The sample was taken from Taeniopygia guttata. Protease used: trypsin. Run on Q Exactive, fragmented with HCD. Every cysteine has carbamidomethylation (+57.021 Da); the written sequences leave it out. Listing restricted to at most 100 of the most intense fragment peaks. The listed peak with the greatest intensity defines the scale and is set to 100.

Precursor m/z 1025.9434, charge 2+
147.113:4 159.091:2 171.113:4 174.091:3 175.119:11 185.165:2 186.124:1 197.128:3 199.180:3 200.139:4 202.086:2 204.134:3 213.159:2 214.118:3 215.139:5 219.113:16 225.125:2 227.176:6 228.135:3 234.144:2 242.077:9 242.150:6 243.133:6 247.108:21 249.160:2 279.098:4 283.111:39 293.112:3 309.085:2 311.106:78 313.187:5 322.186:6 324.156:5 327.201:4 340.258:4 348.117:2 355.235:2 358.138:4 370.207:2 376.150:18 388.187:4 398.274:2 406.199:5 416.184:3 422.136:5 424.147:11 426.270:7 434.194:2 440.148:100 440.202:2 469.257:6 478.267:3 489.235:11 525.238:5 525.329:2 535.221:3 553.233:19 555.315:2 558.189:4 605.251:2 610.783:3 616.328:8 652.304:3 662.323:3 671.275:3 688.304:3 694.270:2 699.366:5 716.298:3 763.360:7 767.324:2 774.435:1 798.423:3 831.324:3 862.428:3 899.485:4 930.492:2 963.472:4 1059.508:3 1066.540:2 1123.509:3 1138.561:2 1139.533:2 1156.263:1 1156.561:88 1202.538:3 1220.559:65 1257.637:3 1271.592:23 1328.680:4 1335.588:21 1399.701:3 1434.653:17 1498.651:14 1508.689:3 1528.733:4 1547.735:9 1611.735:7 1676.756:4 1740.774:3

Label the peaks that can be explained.
175.119 y1, 322.186 y2, 469.257 y3, 616.328 y4, 763.360 y5, 862.428 y6, 963.472 y7, 1123.509 y8, 1220.559 y9, 610.783 y9(2+), 1335.588 y10, 1498.651 y11, 1611.735 y12, 1740.774 y13, 311.106 b2, 440.148 b3, 553.233 b4, 716.298 b5, 831.324 b6, 699.366 y5-64, 1059.508 y8-64, 1156.561 y9-64, 1202.538 y9-18, 1271.592 y10-64, 1434.653 y11-64, 1547.735 y12-64, 247.108 b2-64, 376.150 b3-64, 422.136 b3-18, 489.235 b4-64, 535.221 b4-18, 767.324 b6-64, 283.111 a2, 525.238 a4, 688.304 a5, 215.139 internal-EL-28, 225.125 internal-EL-18, 243.133 internal-EL, 279.098 internal-YD, 293.112 internal-YE, 388.187 internal-YEL-18, 406.199 internal-YEL

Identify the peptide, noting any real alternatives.
  M(ox)YELYDPCTVM(ox)FFFR, probability 99%

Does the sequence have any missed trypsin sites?
Zero.

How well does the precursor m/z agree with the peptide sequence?
The calculated value is m/z 1025.9410, and the resulting error is +2.3 ppm.

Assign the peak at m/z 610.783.
Assignment for m/z 610.783: y9(2+), i.e. the last 9 residues (PCTVMFFFR), charge 2+.

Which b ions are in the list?
b2, b3, b4, b5 and b6.